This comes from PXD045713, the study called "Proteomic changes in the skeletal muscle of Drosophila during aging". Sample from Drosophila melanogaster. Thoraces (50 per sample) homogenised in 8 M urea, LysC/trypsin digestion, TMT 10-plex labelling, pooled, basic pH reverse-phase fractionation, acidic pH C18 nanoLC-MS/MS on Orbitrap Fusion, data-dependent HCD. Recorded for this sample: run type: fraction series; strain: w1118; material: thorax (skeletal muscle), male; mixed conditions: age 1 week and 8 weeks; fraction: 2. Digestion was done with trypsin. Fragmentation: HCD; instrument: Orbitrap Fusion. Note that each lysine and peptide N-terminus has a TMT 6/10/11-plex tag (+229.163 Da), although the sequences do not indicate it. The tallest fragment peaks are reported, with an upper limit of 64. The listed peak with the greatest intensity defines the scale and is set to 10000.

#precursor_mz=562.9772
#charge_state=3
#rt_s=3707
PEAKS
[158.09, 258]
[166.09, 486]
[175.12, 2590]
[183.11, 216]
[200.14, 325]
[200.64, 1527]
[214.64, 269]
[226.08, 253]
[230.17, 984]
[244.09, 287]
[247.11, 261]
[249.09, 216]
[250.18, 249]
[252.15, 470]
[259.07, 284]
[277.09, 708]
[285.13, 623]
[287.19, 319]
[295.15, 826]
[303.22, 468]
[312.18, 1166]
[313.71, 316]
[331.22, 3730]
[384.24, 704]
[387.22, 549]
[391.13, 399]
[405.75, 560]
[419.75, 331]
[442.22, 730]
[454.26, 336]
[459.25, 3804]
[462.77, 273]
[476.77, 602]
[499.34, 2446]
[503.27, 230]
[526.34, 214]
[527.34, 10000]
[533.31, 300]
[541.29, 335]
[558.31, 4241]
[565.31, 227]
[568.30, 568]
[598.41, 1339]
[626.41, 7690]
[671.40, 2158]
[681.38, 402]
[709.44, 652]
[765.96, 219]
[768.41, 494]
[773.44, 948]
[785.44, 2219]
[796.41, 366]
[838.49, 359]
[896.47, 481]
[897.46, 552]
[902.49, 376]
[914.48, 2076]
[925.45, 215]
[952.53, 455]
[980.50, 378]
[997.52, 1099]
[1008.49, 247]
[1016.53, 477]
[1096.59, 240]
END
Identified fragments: 158.09 y1-NH3; 175.12 y1; 226.08 internal EN-H2O; 230.17 cleaved tag; 244.09 internal EN; 247.11 internal VM[+15.9949]; 249.09 internal M[+15.9949]E-CO; 259.07 internal M[+15.9949]E-H2O; 277.09 internal M[+15.9949]E; 285.13 internal FH; 295.15 y2-NH3; 303.22 a1; 312.18 y2; 331.22 b1; 391.13 internal M[+15.9949]EN; 442.22 y3-NH3; 459.25 y3; 499.34 a3; 527.34 b3; 541.29 y4-NH3; 558.31 y4; 598.41 a4; 626.41 b4; 671.40 y5; 709.44 b5-CH4SO; 768.41 y6-NH3; 773.44 b5; 785.44 y6; 838.49 b6-CH4SO; 896.47 y7-H2O; 897.46 y7-NH3; 902.49 b6; 914.48 y7; 952.53 b7-CH4SO; 997.52 y8-CH4SO; 1016.53 b7; 1096.59 y9-CH4SO
Likeliest peptide: TPVVM[+15.9949]ENLVFHR (high, 99%)
Modified residues: oxidation on M5 | Molecular formula: C73[13C]4H124N19[15N]O20S | Theoretical neutral mass: 1685.9126 Da | Intensity explained: 84% | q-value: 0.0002 | Measured neutral mass: 1685.910 Da | Order not shown by the fragments: P2-V3